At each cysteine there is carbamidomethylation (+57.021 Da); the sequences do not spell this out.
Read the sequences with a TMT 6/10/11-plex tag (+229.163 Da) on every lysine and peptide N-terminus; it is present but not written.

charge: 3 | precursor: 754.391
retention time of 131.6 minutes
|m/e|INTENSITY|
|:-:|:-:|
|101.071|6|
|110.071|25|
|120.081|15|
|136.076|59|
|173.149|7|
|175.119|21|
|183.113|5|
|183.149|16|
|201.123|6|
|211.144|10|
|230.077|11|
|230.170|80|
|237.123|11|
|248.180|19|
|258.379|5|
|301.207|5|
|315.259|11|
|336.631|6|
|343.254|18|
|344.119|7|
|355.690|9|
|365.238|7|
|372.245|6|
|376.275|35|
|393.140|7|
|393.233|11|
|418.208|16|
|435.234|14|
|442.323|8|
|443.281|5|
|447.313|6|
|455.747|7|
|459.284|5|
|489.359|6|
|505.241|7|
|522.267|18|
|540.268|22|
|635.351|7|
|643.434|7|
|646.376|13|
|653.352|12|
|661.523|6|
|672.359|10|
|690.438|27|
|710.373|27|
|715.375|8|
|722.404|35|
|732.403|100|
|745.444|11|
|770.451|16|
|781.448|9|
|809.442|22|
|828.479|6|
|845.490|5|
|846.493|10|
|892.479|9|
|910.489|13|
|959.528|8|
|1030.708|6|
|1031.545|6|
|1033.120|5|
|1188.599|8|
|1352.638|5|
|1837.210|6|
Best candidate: YM(+15.99)IGVTYGGDNIPLSPYR
How sure: 90%
Mods: oxidation on M2
Formula: C100[13C]4H158N23[15N]O30S
Cleavages seen: 14 of 17
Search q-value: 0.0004
Protein match: Filamin-B (Flnb, Q80X90)
Species: Mus musculus
Measured neutral mass: 2260.151 Da
Peaks accounted for: 136.08 imm Y | 175.12 y(1) | 183.11 int VT-H2O | 183.15 int IP-CO | 201.12 int VT | 211.14 int IP | 230.08 int DN | 230.17 tag ion | 344.12 int GGDN | 365.24 a(1) | 393.14 int YGGD | 393.23 b(1) | 418.21 y(3)-NH3 | 435.23 y(3) | 505.24 y(4)-NH3 | 522.27 y(4) | 540.27 b(2) | 635.35 y(5) | 646.38 b(4)-CH4SO | 653.35 b(3) | 710.37 b(4) | 715.38 y(6)-NH3 | 732.40 y(6) | 745.44 b(5)-CH4SO | 781.45 a(5) | 809.44 b(5) | 845.49 y(7) | 846.49 b(6)-CH4SO | 892.48 b(6)-H2O | 910.49 b(6) | 959.53 y(8) | 1188.60 y(11)

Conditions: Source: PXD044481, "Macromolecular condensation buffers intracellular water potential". The sample under study is from Mus musculus. Primary mouse lung fibroblasts were adapted for two weeks to different temperatures and medium osmolarities to study proteome and phosphoproteome adaptation to changes in water potential. Ten samples (five conditions in duplicate) were TMT-labelled, pooled and fractionated. Recorded for this sample: material: primary lung fibroblasts; tmt channels: control, hypoosmotic, hyperosmotic, low temperature, high temperature (duplicates) mixed in one run. Protein cleavage by trypsin. The spectra come from Q Exactive, and fragmentation was by HCD.